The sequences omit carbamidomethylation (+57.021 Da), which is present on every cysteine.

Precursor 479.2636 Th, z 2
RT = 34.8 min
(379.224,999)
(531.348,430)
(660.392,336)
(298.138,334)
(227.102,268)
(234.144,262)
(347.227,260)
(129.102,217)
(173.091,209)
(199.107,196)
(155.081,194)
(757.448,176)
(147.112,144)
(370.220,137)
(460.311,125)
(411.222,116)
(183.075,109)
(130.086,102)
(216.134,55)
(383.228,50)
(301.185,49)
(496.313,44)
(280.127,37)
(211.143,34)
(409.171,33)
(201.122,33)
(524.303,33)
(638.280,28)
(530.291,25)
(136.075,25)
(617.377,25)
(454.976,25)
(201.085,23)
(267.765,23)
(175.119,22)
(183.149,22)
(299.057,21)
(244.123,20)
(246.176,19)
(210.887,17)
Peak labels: 147.112 is y1, 234.144 is y2, 347.227 is y3, 460.311 is y4, 531.348 is y5, 660.392 is y6, 757.448 is y7, 379.224 is y7++, 201.085 is b2, 298.138 is b3, 129.102 is y1-H2O, 130.086 is y1-NH3, 216.134 is y2-H2O, 370.220 is y7-H2O++, 183.075 is b2-H2O, 280.127 is b3-H2O, 409.171 is b4-H2O, 173.091 is a2, 199.107 is int(PE-CO), 201.122 is int(LS), 227.102 is int(PE), 411.222 is int(PEAI), 524.303 is int(PEAIL)
Best hit: EAPEAILSK
Reliability: 0.99
Formula: C42H72N10O15; Theoretical neutral mass: 956.5179 Da; Precursor error: -5.4 ppm; Matched intensity: 88%; Bond coverage: 7 of 8; Protein's organism: Homo sapiens

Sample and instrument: Derived from Homo sapiens. MS/MS fragmentation: HCD.